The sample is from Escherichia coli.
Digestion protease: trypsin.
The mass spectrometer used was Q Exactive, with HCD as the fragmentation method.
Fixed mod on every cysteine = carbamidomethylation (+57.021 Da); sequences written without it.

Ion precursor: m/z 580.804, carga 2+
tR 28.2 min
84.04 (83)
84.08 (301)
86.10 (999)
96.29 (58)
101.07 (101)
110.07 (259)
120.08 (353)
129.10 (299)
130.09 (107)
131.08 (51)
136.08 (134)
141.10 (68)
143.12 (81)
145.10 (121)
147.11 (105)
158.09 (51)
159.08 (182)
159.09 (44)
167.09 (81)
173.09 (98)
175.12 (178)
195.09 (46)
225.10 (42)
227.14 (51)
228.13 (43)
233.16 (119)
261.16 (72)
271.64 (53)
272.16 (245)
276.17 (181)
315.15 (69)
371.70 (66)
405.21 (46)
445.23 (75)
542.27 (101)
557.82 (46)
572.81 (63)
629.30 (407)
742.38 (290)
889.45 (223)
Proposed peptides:
#1 TGLFLSHETR, fairly confident
Formula: C51H81N15O16
Calculated mass: 1159.5986 Da
Intensity explained: 68%
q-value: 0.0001
Protein match: Disulfide-bond oxidoreductase YfcG (yfcG, P77526)
Protein's organism: Escherichia coli
Precursor neutral mass: 1159.593 Da
Order not fixed by the main ion series: T1-G2
What each peak is: imm(E-H2O) 84.04, imm(L/I) 86.10, imm(H) 110.07, imm(F) 120.08, a2 131.08, y1-NH3 158.09, b2 159.08, y1 175.12, SH internal 225.10, LF-CO internal 233.16, LF internal 261.16, b3 272.16, y2 276.17, y5^2 315.15, y6^2 371.70, y3 405.21, y7^2 445.23, y4 542.27, y5 629.30, y6 742.38, y7 889.45